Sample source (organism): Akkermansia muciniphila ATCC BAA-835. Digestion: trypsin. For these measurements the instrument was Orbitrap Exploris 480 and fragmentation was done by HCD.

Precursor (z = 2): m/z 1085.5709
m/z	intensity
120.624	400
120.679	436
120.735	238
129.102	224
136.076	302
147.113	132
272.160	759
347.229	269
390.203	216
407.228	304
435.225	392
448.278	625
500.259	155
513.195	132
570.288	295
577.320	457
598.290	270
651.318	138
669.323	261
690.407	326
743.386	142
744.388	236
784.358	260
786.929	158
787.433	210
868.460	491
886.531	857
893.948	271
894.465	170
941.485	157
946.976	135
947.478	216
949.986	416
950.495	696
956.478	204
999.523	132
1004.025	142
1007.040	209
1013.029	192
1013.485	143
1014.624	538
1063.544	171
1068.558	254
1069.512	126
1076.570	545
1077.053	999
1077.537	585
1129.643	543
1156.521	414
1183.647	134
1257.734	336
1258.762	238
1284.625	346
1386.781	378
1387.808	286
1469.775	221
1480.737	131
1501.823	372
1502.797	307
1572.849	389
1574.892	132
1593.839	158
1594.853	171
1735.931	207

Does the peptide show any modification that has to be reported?
None.

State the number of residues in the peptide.
Its length is 19 residues.

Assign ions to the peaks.
| m/z | ion |
|---|---|
| 147.113 | y(1) |
| 347.229 | y(3) |
| 448.278 | y(4) |
| 577.320 | y(5) |
| 690.407 | y(6) |
| 886.531 | y(8) |
| 1014.624 | y(9) |
| 1129.643 | y(10) |
| 1257.734 | y(11) |
| 1386.781 | y(12) |
| 1501.823 | y(13) |
| 1572.849 | y(14) |
| 786.929 | y(14)^2 |
| 1735.931 | y(15) |
| 868.460 | y(15)^2 |
| 949.986 | y(16)^2 |
| 272.160 | b(3) |
| 435.225 | b(4) |
| 598.290 | b(5) |
| 669.323 | b(6) |
| 784.358 | b(7) |
| 1156.521 | b(10) |
| 1284.625 | b(11) |
| 1480.737 | b(13) |
| 1593.839 | b(14) |
| 129.102 | y(1)-18 |
| 941.485 | y(16)-17^2 |
| 651.318 | b(6)-18 |
| 946.976 | b(17)-18^2 |
| 947.478 | b(17)-17^2 |
| 407.228 | a(4) |
| 1076.570 | p-18^2 |
| 1077.053 | p-17^2 |
| 136.076 | Y immonium |
| 787.433 | y(14)^2+i |
| 950.495 | y(16)^2+i |
| 1594.853 | b(14)+i |

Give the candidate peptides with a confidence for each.
- TGIYYADEKDKPVIETSLK - 0.99

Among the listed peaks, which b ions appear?
b3, b4, b5, b6, b7, b10, b11, b13 and b14.

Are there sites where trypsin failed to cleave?
After K9; 1 in total.